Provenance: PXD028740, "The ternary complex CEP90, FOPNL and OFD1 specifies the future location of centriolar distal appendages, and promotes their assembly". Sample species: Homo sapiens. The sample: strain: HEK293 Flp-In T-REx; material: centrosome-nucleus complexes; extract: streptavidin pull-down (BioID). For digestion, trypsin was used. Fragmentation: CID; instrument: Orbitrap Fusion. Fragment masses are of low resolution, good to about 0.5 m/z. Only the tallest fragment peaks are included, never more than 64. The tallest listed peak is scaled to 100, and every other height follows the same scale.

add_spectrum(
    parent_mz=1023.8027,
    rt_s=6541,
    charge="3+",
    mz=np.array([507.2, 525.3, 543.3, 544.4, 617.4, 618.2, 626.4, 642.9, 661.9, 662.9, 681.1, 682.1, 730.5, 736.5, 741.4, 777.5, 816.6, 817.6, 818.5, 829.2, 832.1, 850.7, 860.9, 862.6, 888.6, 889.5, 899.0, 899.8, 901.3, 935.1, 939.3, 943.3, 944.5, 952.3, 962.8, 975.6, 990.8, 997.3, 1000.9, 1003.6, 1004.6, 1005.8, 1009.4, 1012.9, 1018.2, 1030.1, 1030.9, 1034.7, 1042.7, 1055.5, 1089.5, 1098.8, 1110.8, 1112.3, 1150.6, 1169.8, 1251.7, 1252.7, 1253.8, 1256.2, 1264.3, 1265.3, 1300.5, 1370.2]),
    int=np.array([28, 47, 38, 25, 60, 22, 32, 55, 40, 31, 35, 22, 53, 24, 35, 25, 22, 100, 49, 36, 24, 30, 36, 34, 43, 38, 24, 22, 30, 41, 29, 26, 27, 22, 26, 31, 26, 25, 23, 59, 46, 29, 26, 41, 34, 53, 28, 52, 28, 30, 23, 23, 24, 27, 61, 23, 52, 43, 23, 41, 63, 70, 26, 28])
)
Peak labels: y5+ at 617.4, y6+ at 730.5, y7+ at 817.6, y8+ at 888.6, y9+ at 1003.6, y10+ at 1150.6, y11+ at 1251.7, y24++ at 1264.3, b6+ at 543.3, parent-H2O+++ at 1018.2, y5+ isotope at 618.2, y7+ isotope at 818.5, y9+ isotope at 1004.6, y11+ isotope at 1252.7
First choice: SGSTPLPLSGGTSSSDNSWTM[Oxidation]DASIDEVVR
Match confidence: probable, 90%
Chemical formula: C126H201N35O52S; Calculated monoisotopic mass: 3068.3881 Da; Precursor mass error: -0.6 ppm; Matched intensity: 32%; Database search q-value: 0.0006; Organism: Homo sapiens; Order not fixed by the main ion series: S1-L6, P7-W19, D26-R30